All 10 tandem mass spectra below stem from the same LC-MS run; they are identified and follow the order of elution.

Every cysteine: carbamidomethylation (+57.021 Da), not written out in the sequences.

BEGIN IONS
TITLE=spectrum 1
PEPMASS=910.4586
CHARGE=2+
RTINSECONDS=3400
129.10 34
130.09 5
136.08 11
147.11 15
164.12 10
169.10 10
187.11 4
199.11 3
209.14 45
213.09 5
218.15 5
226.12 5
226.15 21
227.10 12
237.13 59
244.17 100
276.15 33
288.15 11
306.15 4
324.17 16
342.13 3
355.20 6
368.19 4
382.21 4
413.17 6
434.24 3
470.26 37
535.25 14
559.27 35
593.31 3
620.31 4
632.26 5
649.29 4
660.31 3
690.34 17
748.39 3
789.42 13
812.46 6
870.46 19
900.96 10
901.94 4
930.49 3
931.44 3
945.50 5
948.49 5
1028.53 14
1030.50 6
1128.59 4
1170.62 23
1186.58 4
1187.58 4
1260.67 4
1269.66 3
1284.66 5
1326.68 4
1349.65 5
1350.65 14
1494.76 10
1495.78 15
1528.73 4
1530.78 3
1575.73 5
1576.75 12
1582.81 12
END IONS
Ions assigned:
ion	m/z
y1-H2O	129.10
y1-NH3	130.09
Y immonium	136.08
y1	147.11
y2-H2O	226.15
y2	244.17
y3-H2O	355.20
internal PQGV	382.21
y4	470.26
b5	535.25
b6-NH3	632.26
b6	649.29
y6	690.34
y7	789.42
y8-H2O	870.46
prec-H2O^2	900.96
y9	945.50
b10	1030.50
y11	1170.62
b12	1186.58
b12 isotope	1187.58
y12	1284.66
b13	1349.65
b13 isotope	1350.65
b15	1575.73
b15 isotope	1576.75
Leading candidate: KYGADNPQGVVGYPEPK isolated at M+1 0.99
PTMs: none | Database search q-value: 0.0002 | Protein: RRM domain-containing protein (NEMVEDRAFT_v1g209974, A7SC28)

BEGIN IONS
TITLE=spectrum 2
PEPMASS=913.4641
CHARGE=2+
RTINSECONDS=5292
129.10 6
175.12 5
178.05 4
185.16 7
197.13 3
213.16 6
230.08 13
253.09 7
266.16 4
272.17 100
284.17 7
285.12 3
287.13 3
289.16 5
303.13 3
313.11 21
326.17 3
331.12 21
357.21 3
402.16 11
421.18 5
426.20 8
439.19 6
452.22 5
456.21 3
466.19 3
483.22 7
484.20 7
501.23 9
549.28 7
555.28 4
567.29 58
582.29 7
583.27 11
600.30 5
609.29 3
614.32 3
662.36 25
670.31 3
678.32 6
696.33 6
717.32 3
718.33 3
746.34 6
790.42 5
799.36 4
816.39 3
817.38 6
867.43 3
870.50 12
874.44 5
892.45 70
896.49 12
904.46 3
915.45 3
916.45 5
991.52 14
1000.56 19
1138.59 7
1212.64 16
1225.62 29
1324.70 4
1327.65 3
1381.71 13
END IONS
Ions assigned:
ion	m/z
y1-H2O	129.10
internal VP	197.13
b2	230.08
y2-H2O	266.16
y2	284.17
a3	303.13
b3-H2O	313.11
internal PVE	326.17
b3	331.12
internal LGVS	357.21
internal PGEH	421.18
b4-H2O	426.20
y4-H2O	452.22
b5-H2O	483.22
b5-NH3	484.20
b5	501.23
y5-H2O	549.28
y5	567.29
b6-H2O	582.29
b6-NH3	583.27
b6	600.30
internal PVEPGE	609.29
b7-NH3	670.31
y6-H2O	678.32
y6	696.33
b8-H2O	816.39
y8-H2O	874.44
y8	892.45
b9-H2O	915.45
b9-NH3	916.45
y9	991.52
y10	1138.59
y11	1225.62
y12	1324.70
y13	1381.71
Leading candidate: DNTLGVSFVPVEPGEHK isolated at M+1 0.99
PTMs: none | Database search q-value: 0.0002 | Protein: Calponin-homology (CH) domain-containing protein (NEMVEDRAFT_v1g239614, A7RNL3)

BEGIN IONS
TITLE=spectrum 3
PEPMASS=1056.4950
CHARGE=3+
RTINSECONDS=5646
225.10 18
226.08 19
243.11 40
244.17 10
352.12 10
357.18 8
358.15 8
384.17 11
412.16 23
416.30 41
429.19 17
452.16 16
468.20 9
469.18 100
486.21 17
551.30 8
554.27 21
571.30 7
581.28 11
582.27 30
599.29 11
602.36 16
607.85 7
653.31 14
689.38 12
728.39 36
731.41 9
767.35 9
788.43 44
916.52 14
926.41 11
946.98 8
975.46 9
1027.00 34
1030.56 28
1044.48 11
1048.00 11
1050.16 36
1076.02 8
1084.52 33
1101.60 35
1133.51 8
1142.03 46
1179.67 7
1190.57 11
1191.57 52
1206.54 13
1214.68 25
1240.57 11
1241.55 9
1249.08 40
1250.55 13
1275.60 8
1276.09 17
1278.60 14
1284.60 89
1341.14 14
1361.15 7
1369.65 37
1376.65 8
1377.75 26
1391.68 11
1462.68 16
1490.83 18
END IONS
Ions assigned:
ion	m/z
b2-H2O	225.10
b2-NH3	226.08
b2	243.11
internal GIAD	357.18
internal NWG	358.15
b3-NH3	412.16
y3	416.30
b3	429.19
b4-H2O	468.20
b4-NH3	469.18
b4	486.21
y10^2	551.30
a5	571.30
b5-H2O	581.28
b5-NH3	582.27
b5	599.29
y5	602.36
y11^2	607.85
b6-NH3	653.31
y12^2	689.38
y6	731.41
b7-H2O	767.35
y7	788.43
y8	916.52
y17^2	946.98
y26^3	975.46
y18^2	1027.00
y9	1030.56
prec-H2O^3	1050.16
y19-NH3^2	1076.02
y19^2	1084.52
y10	1101.60
y20-NH3^2	1133.51
y20^2	1142.03
y21^2	1191.57
y11	1214.68
y22-NH3^2	1240.57
y22^2	1249.08
y23-H2O^2	1275.60
y23-NH3^2	1276.09
y23^2	1284.60
y24^2	1341.14
y25-NH3^2	1361.15
y25^2	1369.65
y12	1377.75
y26^2	1462.68
y13	1490.83
Leading candidate: QNWGIADVDDCCNGALYLANKGEADIKR isolated at M+1 0.99
PTMs: only the fixed ones | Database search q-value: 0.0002 | Protein: Peptidase S9 prolyl oligopeptidase catalytic domain-containing protein (NEMVEDRAFT_v1g163628, A7RWV1)

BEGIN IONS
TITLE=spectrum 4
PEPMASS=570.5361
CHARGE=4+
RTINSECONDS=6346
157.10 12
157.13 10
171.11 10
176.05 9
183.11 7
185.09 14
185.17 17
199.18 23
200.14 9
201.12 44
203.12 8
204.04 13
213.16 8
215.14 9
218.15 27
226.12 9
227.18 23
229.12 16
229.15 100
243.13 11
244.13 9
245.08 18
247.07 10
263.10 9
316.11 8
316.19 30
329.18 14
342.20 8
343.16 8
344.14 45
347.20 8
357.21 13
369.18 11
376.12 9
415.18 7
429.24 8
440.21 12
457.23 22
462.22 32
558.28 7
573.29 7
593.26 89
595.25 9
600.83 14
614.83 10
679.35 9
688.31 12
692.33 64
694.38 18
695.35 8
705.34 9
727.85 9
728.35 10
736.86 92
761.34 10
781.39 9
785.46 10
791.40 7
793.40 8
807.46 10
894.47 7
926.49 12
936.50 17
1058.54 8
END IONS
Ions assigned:
ion	m/z
internal GL	171.11
internal IV-CO	185.17
y2-H2O	200.14
y2-NH3	201.12
internal IV	213.16
internal LE-CO	215.14
y2	218.15
b2-H2O	226.12
internal DL	229.12
internal LE	243.13
b2	244.13
internal ED	245.08
internal MD	247.07
internal DEA	316.11
y3-H2O	329.18
b3	357.21
internal MDE	376.12
internal GLED	415.18
internal EDIV	457.23
y4	462.22
b10^2	558.28
b5	573.29
y5	593.26
b11^2	614.83
b12^2	679.35
b6	688.31
y6	692.33
b13-H2O^2	727.85
b13-NH3^2	728.35
b13^2	736.86
b14^2	793.40
b9	1058.54
Leading candidate: KDLSEDKLEGLEDIVMDEAK isolated at M+2 0.99
PTMs: none | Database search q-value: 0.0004 | Protein: Nucleolar protein 56 (NEMVEDRAFT_v1g170437, A7SGM6)

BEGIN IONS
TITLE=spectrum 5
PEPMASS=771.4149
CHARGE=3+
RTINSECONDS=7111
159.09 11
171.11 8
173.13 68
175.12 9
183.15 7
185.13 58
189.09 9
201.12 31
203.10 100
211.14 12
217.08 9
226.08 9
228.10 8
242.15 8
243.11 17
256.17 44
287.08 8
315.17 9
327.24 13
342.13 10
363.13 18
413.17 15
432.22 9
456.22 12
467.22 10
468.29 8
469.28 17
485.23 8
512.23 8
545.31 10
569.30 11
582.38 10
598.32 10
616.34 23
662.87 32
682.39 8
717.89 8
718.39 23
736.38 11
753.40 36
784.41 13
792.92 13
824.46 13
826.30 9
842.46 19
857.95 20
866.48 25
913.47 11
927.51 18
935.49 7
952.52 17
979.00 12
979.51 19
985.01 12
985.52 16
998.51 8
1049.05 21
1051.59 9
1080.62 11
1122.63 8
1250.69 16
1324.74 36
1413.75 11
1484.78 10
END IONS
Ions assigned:
ion	m/z
y1	175.12
b2	185.13
internal AAV	242.15
b3	256.17
y3	432.22
y4	545.31
y5	616.34
y11^2	662.87
y12-H2O^2	717.89
y12-NH3^2	718.39
y6-NH3	736.38
y6	753.40
y13^2	784.41
y14^2	857.95
y7	866.48
y15-NH3^2	913.47
y16^2	979.00
y16^2 isotope	979.51
y9	1080.62
y11	1324.74
Leading candidate: LAAVNQFDQPFTILHAIQER isolated at M+1 0.95
PTMs: none | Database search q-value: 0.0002 | Protein: NudC domain-containing protein 1 (NEMVEDRAFT_v1g235501, A7SHY3)

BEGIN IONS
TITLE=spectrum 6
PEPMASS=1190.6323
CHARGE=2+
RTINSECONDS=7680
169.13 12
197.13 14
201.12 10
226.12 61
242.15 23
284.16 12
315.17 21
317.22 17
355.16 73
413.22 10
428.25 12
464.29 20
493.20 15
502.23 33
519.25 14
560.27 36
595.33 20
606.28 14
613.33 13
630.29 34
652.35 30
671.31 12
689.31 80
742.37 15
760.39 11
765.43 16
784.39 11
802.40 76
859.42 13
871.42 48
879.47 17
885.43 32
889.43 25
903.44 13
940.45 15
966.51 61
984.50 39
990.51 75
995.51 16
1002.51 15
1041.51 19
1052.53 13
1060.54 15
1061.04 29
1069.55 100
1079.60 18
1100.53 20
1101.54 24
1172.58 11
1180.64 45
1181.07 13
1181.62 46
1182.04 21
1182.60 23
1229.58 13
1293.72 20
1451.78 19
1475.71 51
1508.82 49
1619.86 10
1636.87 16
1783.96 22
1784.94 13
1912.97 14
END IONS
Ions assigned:
ion	m/z
internal IS	201.12
internal QP	226.12
b2	242.15
internal ISN	315.17
y3	317.22
internal PQE	355.16
internal ISNL	428.25
y4	464.29
internal PQEF	502.23
y5	595.33
internal PQEFQ	630.29
y6	652.35
y7	765.43
b7	871.42
y8	879.47
y9	966.51
y20-H2O^2	1060.54
y20-NH3^2	1061.04
y20^2	1069.55
y10	1079.60
y11	1180.64
prec-NH3^2	1181.62
b11-NH3	1182.60
y12	1293.72
y14	1451.78
y15	1508.82
y16-NH3	1619.86
y16	1636.87
y17	1783.96
b17	1784.94
y18	1912.97
Leading candidate: LQPQEFQGGTITISNLGMFGIK isolated at M+1 0.90
PTMs: none | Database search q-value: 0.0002 | Protein: Acetyltransferase component of pyruvate dehydrogenase complex (NEMVEDRAFT_v1g227398, A7SQK2)

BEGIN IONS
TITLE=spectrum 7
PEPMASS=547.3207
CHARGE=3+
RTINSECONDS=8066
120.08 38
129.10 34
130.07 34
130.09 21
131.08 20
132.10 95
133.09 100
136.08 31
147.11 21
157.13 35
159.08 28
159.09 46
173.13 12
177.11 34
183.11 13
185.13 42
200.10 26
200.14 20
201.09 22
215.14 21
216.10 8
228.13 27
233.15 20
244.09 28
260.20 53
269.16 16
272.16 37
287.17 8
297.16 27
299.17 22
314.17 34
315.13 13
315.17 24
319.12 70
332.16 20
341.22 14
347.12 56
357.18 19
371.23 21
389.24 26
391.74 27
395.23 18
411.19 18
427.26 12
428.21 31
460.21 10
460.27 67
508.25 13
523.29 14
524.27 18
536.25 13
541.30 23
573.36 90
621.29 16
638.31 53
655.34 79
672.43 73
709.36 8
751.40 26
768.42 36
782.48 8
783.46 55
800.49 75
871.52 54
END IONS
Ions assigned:
ion	m/z
y1-H2O	129.10
y1-NH3	130.09
y1	147.11
a2	157.13
b2	185.13
internal AQ	200.10
internal LN-CO	200.14
internal AE	201.09
internal NE-CO	216.10
internal LN	228.13
internal NE	244.09
y2	260.20
b3	299.17
internal LAE	314.17
internal ANE	315.13
internal LNI	341.22
internal NEL	357.18
y3-H2O	371.23
y3	389.24
y7-H2O^2	391.74
b4-NH3	411.19
y8-H2O^2	427.26
b4	428.21
y4	460.27
b5-H2O	523.29
b5-NH3	524.27
b5	541.30
y5	573.36
b6-NH3	638.31
b6	655.34
y6	672.43
b7-NH3	751.40
b7	768.42
y7-H2O	782.48
y7-NH3	783.46
y7	800.49
y8	871.52
Leading candidate: LANELNIAQVLAELK isolated at M+1 0.99
PTMs: none | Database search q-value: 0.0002 | Protein: AP complex subunit beta (NEMVEDRAFT_v1g190491, A7SJK8)

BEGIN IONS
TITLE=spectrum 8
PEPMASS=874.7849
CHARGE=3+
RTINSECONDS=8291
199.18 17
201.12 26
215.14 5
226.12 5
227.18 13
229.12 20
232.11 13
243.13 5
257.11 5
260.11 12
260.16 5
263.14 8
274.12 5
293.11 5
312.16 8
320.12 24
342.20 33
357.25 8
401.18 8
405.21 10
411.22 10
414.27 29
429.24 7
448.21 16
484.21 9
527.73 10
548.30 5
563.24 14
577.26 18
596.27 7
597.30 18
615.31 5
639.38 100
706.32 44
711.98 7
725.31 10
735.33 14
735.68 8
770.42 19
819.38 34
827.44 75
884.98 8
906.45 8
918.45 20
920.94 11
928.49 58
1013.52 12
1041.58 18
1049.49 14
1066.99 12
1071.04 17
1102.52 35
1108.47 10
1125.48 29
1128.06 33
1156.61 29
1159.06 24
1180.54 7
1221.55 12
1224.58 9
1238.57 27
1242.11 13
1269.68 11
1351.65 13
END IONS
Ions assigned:
ion	m/z
internal IL-CO	199.18
internal DI-CO	201.12
internal IT	215.14
internal PQ	226.12
internal IL	227.18
internal DI	229.12
internal YE	293.11
b3	320.12
internal LLD	342.20
y3	357.25
internal SNQA	401.18
y4	414.27
b5	596.27
y6	639.38
b6	725.31
y7	770.42
y8	827.44
y9	928.49
y10	1041.58
b10-NH3	1108.47
b10	1125.48
y11	1156.61
b11-NH3	1221.55
b11	1238.57
y12	1269.68
b12	1351.65
Leading candidate: FGDIYESNQAILLDITGMPQGPLK isolated at M+2 0.99
PTMs: none | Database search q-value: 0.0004 | Protein: Uncharacterized protein (NEMVEDRAFT_v1g240898, A7RV51)

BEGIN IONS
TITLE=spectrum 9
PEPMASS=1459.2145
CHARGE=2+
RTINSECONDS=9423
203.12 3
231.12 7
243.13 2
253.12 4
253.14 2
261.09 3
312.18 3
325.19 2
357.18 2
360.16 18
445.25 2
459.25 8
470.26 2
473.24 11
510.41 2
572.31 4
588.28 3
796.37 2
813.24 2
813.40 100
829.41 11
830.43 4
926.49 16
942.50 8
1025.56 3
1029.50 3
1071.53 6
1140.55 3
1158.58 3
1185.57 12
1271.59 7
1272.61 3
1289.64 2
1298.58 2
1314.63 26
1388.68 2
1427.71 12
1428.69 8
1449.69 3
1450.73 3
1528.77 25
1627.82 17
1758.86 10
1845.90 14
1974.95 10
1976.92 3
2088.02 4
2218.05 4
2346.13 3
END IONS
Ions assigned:
ion	m/z
a2	203.12
b2	231.12
internal EI	243.13
internal ME	261.09
y2	312.18
internal VQE	357.18
b3	360.16
a4	445.25
y3	459.25
internal EIVQ	470.26
b4	473.24
b5	572.31
y4	588.28
y6-NH3	796.37
y6	813.40
b7	829.41
y7	926.49
b8	942.50
y8	1025.56
b9	1071.53
b10-H2O	1140.55
b10	1158.58
y9	1185.57
b11-H2O	1271.59
y10	1314.63
b12	1388.68
y11	1427.71
prec-H2O^2	1449.69
y12	1528.77
y13	1627.82
y14	1758.86
y15	1845.90
y16	1974.95
y17	2088.02
Leading candidate: VMEIVQELESMVTIECVIPQEFHR isolated at M+1 0.99
PTMs: only the fixed ones | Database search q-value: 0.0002 | Protein: K Homology domain-containing protein (NEMVEDRAFT_v1g211503, A7SFJ6)

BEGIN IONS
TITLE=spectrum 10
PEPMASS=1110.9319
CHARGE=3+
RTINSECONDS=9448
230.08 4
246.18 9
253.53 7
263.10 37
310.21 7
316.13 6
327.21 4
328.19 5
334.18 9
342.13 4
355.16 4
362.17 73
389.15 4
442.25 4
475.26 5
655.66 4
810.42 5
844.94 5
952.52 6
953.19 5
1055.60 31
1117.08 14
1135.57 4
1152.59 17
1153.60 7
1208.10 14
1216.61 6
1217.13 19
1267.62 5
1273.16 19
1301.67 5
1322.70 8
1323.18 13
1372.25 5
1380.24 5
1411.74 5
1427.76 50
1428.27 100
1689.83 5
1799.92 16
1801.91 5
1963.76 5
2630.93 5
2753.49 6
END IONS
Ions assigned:
ion	m/z
y2	246.18
b2	263.10
internal VLP	310.21
internal DVL	328.19
a3	334.18
b3	362.17
b4	475.26
y9	1055.60
y19^2	1117.08
y20^2	1152.59
y21-NH3^2	1208.10
y21^2	1216.61
y22^2	1273.16
y23^2	1322.70
y25^2	1427.76
y25^2 isotope	1428.27
Leading candidate: FDVLPLVLQAGGERPEYFEIPEDLILEVK isolated at M+2 0.90
PTMs: none | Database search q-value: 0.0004 | Protein: Nitric oxide synthase (NEMVEDRAFT_v1g110599, A7SA75)

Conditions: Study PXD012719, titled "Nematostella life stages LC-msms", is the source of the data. In terms of species, the sample is from Nematostella vectensis. Proteolysis was carried out with trypsin. The spectra come from Q Exactive, and fragmentation was by HCD.